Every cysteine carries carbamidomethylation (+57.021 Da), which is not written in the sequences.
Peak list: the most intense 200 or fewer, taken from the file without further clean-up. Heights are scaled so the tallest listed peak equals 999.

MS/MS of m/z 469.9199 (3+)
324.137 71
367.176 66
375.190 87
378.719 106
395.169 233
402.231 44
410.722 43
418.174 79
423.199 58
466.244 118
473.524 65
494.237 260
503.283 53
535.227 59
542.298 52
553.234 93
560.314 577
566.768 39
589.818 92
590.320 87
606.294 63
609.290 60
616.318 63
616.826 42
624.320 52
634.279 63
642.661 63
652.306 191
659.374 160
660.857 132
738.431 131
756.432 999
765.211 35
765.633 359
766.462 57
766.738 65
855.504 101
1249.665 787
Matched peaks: 503.283 = y4; 560.314 = y5; 659.374 = y6; 756.432 = y7; 378.719 = y7 2+; 855.504 = y8; 589.818 = y11 2+; 1249.665 = y12; 553.234 = b6; 652.306 = b7; 542.298 = y5-H2O; 738.431 = y7-H2O; 616.318 = y12-H2O 2+; 535.227 = b6-H2O; 395.169 = AGEH internal; 423.199 = GEHV internal; 590.320 = y11 2+ 13C
Proposed peptide: GTAGEHVPVGTVQR
Assignment confidence: strong, 90%
Also possible: none in contention
Modifications: none; Elemental formula: C59H98N20O20; Calculated mass: 1406.7266 Da; Precursor error: +8.0 ppm; Bond coverage: 7 of 13; Observed mass: 1406.738 Da; Residues whose order the peaks leave open: G1-T2, G4-H6, T11-R14

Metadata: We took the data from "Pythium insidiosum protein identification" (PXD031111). The origin of the sample is Pythium sp. PV So7. Enzymatic digestion was performed using trypsin. Instrument of acquisition: Bruker Daltonics micrOTOF series.